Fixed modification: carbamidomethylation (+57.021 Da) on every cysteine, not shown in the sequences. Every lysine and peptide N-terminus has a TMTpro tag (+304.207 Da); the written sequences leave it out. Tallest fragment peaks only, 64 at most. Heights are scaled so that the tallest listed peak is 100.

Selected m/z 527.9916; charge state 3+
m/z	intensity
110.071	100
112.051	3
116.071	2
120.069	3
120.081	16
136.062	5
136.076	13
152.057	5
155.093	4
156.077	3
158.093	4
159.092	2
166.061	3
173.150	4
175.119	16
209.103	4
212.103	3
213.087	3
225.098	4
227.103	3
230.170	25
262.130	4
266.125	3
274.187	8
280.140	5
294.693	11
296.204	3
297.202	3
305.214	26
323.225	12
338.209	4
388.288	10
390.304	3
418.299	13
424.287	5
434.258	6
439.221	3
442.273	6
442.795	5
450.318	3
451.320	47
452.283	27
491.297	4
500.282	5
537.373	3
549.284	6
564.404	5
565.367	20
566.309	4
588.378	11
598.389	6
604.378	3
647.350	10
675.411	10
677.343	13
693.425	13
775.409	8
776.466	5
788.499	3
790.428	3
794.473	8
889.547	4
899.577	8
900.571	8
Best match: FIQTLSHK
Estimated probability: 99%
PTMs: only the fixed ones | Calculated monoisotopic mass: 1580.9536 Da | Protein match: von Willebrand factor A domain-containing protein 8 (VWA8, A3KMH1) | Position in protein: 421-428 | Protein's organism: Homo sapiens | Observed mass: 1580.953 Da | Order not fixed by the main ion series: none
Interpreted peaks:
* 110.071 = H immonium
* 120.081 = F immonium
* 225.098 = int(SH)
* 294.693 = y2^2
* 305.214 = intact tag
* 338.209 = y3^2
* 424.287 = a1
* 451.320 = y1
* 452.283 = b1
* 537.373 = a2
* 565.367 = b2
* 588.378 = y2
* 675.411 = y3
* 693.425 = b3
* 776.466 = b4-H2O
* 788.499 = y4
* 794.473 = b4
* 889.547 = y5

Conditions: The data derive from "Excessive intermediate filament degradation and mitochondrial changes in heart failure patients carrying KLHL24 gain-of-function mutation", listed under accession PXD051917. Species: Homo sapiens. Protein digestion was performed with trypsin. Recorded with HCD fragmentation (instrument: Orbitrap Exploris 480).